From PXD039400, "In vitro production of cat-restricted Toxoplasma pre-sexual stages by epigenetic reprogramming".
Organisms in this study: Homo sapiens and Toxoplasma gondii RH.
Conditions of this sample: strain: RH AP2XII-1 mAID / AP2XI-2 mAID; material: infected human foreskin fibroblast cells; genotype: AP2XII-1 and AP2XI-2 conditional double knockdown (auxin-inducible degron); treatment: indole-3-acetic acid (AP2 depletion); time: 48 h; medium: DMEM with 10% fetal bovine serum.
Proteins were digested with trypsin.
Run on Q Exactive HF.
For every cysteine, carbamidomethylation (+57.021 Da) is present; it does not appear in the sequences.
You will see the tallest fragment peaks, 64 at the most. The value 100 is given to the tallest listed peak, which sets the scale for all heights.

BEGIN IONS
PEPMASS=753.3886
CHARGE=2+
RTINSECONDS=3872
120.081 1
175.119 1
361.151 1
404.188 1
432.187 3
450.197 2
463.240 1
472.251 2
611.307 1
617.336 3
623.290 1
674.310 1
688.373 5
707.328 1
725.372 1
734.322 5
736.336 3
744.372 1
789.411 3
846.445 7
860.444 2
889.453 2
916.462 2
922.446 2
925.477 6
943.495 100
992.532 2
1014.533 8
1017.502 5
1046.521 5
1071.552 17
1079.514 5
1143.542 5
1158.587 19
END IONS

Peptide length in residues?
Number of residues: 16.

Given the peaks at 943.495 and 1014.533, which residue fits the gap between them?
The observed gap, 71.038, agrees with the residue mass of alanine (A), 71.037.

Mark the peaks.
175.119 y1 +R
617.336 y6
688.373 y7 +A
846.445 y9 +GT
943.495 y10 +P
472.251 y10²⁺
1014.533 y11 +A
1071.552 y12 +G
1158.587 y13 +S
925.477 y10-H2O
120.081 imm F

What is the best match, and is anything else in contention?
1. ISFSGAPGTASVAGQR (near certain, 99%)

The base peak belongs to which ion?
Ion y10 is the peak at m/z 943.495: the last 10 residues (PGTASVAGQR), charge 1+.